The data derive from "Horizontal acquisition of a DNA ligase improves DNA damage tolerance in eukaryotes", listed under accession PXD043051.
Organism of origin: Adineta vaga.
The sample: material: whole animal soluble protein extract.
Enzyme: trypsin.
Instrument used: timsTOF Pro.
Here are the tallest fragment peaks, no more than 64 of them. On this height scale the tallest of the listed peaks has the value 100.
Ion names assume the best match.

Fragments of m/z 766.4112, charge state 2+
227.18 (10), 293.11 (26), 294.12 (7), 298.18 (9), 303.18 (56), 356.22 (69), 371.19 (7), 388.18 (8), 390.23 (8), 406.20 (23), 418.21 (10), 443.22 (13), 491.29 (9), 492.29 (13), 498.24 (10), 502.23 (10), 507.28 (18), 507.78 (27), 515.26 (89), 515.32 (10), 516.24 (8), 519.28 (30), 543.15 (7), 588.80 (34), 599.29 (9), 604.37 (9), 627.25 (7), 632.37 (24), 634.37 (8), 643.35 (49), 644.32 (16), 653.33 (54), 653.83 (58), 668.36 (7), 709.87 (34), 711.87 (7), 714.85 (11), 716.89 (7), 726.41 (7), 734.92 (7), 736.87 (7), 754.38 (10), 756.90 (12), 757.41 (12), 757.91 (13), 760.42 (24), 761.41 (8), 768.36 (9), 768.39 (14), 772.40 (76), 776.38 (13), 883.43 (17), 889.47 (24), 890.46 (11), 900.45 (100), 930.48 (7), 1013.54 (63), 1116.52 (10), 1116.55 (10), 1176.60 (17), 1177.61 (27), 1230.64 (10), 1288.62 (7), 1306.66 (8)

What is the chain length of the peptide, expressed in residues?
A total of 12 residues.

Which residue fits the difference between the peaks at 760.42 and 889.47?
The difference is 129.05, which corresponds to glutamate (E), residue mass 129.04.

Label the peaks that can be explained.
y2 +QR at 303.18 | y3 +D at 418.21 | y4 +P at 515.26 | y5 +K at 643.35 | y6 +E at 772.40 | y7 +Q at 900.45 | y8 +L at 1013.54 | y8++ at 507.28 | y9 +Y at 1176.60 | y9++ at 588.80 | y10++ +E at 653.33 | y11++ +L at 709.87 | b2 +LL at 227.18 | b3 +E at 356.22 | b4 +Y at 519.28 | b5 +L at 632.37 | b6 +Q at 760.42 | b7 +E at 889.47 | y4-NH3 at 498.24 | y6-H2O at 754.38 | y7-NH3 at 883.43 | y10-NH3 at 1288.62 | y10-H2O++ at 644.32 | a5 at 604.37 | precursor-H2O++ at 757.41 | precursor-NH3++ at 757.91 | EY internal at 293.11 | LEY internal at 406.20 | y10++ M+1 at 653.83

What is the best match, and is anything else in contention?
LLEYLQEKPDQR
Confidence: confident, 99%

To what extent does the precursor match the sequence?
The calculated value is m/z 766.4094, and the resulting error is +2.4 ppm.

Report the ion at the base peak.
The peak at m/z 900.45 belongs to y7, i.e. the last 7 residues (QEKPDQR), charge 1+.